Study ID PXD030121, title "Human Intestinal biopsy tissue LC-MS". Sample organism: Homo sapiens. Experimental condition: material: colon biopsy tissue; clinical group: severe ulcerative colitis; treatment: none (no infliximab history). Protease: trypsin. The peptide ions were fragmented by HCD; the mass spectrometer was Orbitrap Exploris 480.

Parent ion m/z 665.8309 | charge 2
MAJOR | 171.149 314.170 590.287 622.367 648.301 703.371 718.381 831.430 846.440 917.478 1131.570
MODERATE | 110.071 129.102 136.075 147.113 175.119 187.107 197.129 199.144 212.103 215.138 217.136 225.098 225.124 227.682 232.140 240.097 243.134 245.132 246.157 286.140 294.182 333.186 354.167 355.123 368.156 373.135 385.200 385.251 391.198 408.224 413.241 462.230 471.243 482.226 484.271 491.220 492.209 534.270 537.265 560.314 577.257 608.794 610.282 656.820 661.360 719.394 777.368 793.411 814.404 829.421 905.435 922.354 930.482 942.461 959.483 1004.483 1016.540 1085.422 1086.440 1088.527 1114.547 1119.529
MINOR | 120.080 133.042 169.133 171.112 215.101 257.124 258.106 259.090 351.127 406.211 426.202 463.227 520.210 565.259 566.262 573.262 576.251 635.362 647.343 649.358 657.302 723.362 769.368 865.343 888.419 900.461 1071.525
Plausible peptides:
1. ELEQQLQESAR | 99%
PTMs: none
Calculated monoisotopic mass: 1329.6525 Da
Precursor error: -3.9 ppm
Intensity explained: 28%
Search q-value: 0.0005
Protein's organism: Homo sapiens
Order taken from the database: E1-L2
Fragment ions:
  175.119 y1
  215.138 a2
  225.124 b2-H2O
  243.134 b2
  246.157 y2
  333.186 y3
  354.167 b3-H2O
  462.230 y4
  471.243 y8-H2O++
  482.226 b4-H2O
  573.262 y5-NH3
  590.287 y5
  610.282 b5-H2O
  656.820 prec-H2O++
  703.371 y6
  723.362 b6-H2O
  814.404 y7-NH3
  831.430 y7
  942.461 y8-NH3
  959.483 y8
  1088.527 y9